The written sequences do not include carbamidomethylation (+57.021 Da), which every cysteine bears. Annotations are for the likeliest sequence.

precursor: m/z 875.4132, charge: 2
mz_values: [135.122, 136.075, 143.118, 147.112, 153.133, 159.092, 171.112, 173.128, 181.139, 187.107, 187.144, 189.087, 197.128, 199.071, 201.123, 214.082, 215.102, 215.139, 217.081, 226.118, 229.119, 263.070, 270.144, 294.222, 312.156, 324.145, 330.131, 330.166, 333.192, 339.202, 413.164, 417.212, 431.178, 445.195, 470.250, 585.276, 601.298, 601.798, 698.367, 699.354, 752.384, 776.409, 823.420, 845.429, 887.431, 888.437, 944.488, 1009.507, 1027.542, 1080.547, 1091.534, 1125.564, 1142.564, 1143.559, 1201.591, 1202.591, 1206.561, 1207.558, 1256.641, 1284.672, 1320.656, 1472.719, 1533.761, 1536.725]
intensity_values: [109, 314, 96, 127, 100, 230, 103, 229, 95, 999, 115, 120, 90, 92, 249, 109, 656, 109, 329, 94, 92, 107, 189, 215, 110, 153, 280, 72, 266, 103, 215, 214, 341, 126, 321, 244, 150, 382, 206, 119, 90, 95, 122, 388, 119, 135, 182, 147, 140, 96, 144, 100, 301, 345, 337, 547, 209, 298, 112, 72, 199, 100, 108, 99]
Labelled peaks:
* 147.112 = y1
* 159.092 = imm. W
* 187.107 = a2
* 215.102 = b2
* 312.156 = int DTL-H2O
* 330.131 = b3
* 330.166 = int DTL
* 333.192 = y2
* 413.164 = b4-H2O
* 431.178 = b4
* 445.195 = int DTLD
* 470.250 = y3
* 585.276 = y4
* 698.367 = y5
* 845.429 = y6
* 944.488 = y7
* 1027.542 = y8-CH4SO
* 1091.534 = y8
* 1142.564 = y9-CH4SO
* 1143.559 = y9-CH4SO M+1
* 1206.561 = y9
* 1207.558 = y9 M+1
Interpretation: DVDTLDM(+15.99)VFLDHWK [99%]
Modifications: oxidation on M7
Elemental formula: C79H116N18O25S
Monoisotopic mass: 1748.8080 Da
Precursor error: +2.2 ppm
Cleavages seen: 12 of 13
From protein: Catechol O-methyltransferase (COMT, P21964)
Protein's organism: Homo sapiens
Neutral mass: 1748.812 Da
Order taken from the database: D1-V2

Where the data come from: The sample material stems from Homo sapiens. Sample conditions: strain: HCA2-hTert; material: primary fibroblasts; genotype: ATG7 knockout; treatment: heavy SILAC labeling (13C6 Arg, 13C6 Lys); time: 6 days of labeling; medium: SILAC MEM with 15% dialyzed FBS; setting: confluent quiescent culture. Which fragmentation method? HCD.